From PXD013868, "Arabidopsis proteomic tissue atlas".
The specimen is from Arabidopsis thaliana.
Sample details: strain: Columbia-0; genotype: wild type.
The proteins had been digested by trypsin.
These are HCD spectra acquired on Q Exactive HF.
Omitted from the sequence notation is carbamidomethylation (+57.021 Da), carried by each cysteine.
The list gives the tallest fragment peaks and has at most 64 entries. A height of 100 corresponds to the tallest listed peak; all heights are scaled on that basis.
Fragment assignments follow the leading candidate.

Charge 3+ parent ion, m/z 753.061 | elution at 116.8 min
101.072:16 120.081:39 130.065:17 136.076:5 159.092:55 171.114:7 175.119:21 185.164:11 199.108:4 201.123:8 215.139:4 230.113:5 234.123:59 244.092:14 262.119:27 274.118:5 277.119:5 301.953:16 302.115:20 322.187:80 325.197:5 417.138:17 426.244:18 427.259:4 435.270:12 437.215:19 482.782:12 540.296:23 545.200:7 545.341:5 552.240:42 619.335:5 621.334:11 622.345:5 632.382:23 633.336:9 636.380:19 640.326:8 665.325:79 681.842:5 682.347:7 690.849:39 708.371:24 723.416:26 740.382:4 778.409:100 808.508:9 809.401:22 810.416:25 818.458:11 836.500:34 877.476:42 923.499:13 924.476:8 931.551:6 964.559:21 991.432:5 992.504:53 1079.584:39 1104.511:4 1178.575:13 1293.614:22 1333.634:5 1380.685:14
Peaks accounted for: 101.072 (immonium Q), 120.081 (immonium F), 159.092 (immonium W), 171.114 (a(2)), 175.119 (y(1)), 199.108 (b(2)), 201.123 (internal LS), 244.092 (internal QD), 274.118 (internal DW-CO), 302.115 (internal DW), 322.187 (y(2)), 325.197 (internal PAR), 417.138 (internal DWD), 426.244 (b(4)), 437.215 (y(3)), 482.782 (b(9)++), 540.296 (b(10)++), 545.200 (internal QDWD), 552.240 (y(4)), 633.336 (b(11)++), 636.380 (b(6)), 665.325 (y(5)), 681.842 (b(12)-H2O++), 682.347 (b(12)-H2O++ 13C), 690.849 (b(12)++), 723.416 (b(7)), 740.382 (b(13)++), 778.409 (y(6)), 808.508 (a(8)), 836.500 (b(8)), 877.476 (y(7)), 964.559 (b(9)), 992.504 (y(8)), 1079.584 (b(10)), 1178.575 (y(9)), 1293.614 (y(10)), 1380.685 (b(12))
Sequences that fit:
1) TPARPLSIQDWDVLIDDFR | high, 99%
Modified residues: none | Chemical formula: C102H157N27O31 | Calculated mass: 2256.1539 Da | Bonds covered: 15 of 18